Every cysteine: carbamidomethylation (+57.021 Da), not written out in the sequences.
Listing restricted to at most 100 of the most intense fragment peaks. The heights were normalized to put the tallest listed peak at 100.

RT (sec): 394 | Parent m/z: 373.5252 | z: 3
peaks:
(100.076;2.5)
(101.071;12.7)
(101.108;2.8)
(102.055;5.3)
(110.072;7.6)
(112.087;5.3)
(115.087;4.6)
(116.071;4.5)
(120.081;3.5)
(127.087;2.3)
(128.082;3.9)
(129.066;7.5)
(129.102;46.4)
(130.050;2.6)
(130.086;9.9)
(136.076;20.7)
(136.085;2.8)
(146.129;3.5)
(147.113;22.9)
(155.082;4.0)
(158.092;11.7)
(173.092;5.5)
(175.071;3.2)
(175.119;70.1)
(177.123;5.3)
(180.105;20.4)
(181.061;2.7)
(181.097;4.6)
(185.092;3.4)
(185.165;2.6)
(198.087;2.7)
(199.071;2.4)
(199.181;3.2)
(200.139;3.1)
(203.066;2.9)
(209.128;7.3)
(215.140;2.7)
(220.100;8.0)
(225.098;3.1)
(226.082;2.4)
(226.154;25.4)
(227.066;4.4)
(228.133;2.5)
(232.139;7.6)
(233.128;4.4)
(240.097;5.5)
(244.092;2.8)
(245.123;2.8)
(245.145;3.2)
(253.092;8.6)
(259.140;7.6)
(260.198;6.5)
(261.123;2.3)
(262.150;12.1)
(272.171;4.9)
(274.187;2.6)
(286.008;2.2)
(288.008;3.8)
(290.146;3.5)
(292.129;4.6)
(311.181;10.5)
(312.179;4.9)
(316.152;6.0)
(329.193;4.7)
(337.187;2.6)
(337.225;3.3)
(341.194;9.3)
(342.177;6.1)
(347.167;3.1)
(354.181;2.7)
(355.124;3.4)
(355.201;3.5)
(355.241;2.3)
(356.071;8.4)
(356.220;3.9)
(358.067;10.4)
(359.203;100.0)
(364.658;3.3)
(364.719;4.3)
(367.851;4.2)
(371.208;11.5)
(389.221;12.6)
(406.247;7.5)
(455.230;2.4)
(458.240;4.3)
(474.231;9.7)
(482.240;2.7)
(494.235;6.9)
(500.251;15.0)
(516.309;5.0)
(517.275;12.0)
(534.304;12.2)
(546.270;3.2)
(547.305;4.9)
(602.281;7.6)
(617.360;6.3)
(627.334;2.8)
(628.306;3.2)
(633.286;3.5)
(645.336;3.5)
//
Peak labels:
  175.119 y_1
  262.150 y_2
  359.203 y_3
  180.105 y_3++
  474.231 y_4
  602.281 y_5
  226.154 b_2
  389.221 b_3
  517.275 b_4
  259.140 b_4++
  645.336 b_5
  158.092 y_1-NH3
  245.123 y_2-NH3
  341.194 y_3-H2O
  342.177 y_3-NH3
  209.128 b_2-NH3
  371.208 b_3-H2O
  500.251 b_4-NH3
  628.306 b_5-NH3
  101.108 a_1
  367.851 precursor-NH3+++
  185.092 internal PS
  233.128 internal PY-CO
  244.092 internal QD
  261.123 internal PY
  292.129 internal YQ
  101.071 immonium Q
  112.087 immonium R-NH3
  136.076 immonium Y
Proposed peptide: KPYQQDPSR, firm, 99%
PTMs: none
Molecular formula: C48H75N15O16
Precursor mass error: +1.9 ppm
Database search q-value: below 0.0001
Organism: Marchantia polymorpha

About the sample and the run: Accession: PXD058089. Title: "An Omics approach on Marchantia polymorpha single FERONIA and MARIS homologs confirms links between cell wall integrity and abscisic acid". The sample analysed here came from Marchantia polymorpha. Recorded for this sample: run type: fraction series; material: thallus with rhizoids; pooled conditions: Tak-1, Tak-2, Mpfer-1, Mpmri-1; extract: strong cation exchange fractionation; fraction: SCX fraction 8. Digest: trypsin. Fragmentation was carried out by HCD, with Q Exactive Plus as the instrument.